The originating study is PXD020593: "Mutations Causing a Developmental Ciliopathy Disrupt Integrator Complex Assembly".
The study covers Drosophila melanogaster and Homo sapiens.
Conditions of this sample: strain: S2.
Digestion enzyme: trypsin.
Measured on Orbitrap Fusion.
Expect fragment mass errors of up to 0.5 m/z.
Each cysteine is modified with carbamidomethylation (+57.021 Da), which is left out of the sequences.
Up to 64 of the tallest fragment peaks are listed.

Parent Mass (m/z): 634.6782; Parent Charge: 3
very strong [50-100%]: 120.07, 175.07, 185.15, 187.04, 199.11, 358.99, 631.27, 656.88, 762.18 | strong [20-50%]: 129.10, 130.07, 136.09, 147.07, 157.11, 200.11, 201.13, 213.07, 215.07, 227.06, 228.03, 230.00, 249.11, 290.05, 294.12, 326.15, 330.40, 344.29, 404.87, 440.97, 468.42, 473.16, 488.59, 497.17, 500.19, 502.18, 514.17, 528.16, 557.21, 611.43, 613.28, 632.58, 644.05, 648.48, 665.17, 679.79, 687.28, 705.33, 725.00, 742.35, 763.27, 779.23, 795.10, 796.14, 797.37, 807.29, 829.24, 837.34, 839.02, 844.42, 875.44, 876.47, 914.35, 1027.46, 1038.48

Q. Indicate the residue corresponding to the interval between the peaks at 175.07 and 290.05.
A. The separation is 114.98, consistent with aspartate (D) at residue mass 115.03.

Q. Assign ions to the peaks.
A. 175.07 = y1 +R; 290.05 = y2 +D; 502.18 = y4 +VL; 631.27 = y5 +E; 762.18 = y6 +M; 875.44 = y7 +L; 185.15 = b2 +AL; 215.07 = b4++ +KD; 687.28 = b6 +VC; 344.29 = b6++; 914.35 = b8 +IN; 1027.46 = b9 +L; 514.17 = b9++; 807.29 = b14++; 613.28 = y5-H2O; 157.11 = a2 or b3++; 763.27 = y6 iso1; 876.47 = y7 iso1

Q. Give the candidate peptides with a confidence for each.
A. ALKDVCINLLMEVLDR 99%

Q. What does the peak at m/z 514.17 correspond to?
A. Ion: b9++. m/z: 514.17. Corresponds to the first 9 residues (ALKDVCINL), charge 2+.

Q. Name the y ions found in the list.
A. y1, y2, y4, y5, y6 and y7.

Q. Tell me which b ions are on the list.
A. b2, b4, b6, b8, b9 and b14.